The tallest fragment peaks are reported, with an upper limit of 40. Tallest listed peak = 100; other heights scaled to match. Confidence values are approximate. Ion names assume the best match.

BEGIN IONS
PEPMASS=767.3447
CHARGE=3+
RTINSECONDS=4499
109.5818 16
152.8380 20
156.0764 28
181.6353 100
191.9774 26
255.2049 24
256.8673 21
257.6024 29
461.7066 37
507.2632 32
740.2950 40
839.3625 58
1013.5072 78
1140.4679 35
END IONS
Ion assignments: y1 (156.08), y9 (1013.51), b8 (740.30), b9 (839.36), b10-H2O^2+ (461.71), b12-H2O (1140.47)
Suggested sequence: DGSSHQGAVTSMEPNEGTFVLH
Estimated probability: 60%
Alternatives: none in contention

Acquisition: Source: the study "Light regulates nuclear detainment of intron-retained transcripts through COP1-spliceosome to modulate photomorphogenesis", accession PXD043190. Biological source: Arabidopsis thaliana. Experimental condition: genotype: DCS2 overexpression (YFP tag); treatment: immunoprecipitation bait DCS2 (YFP tag). Digestion protease: trypsin. Fragmentation was carried out by HCD, with Orbitrap Fusion as the instrument.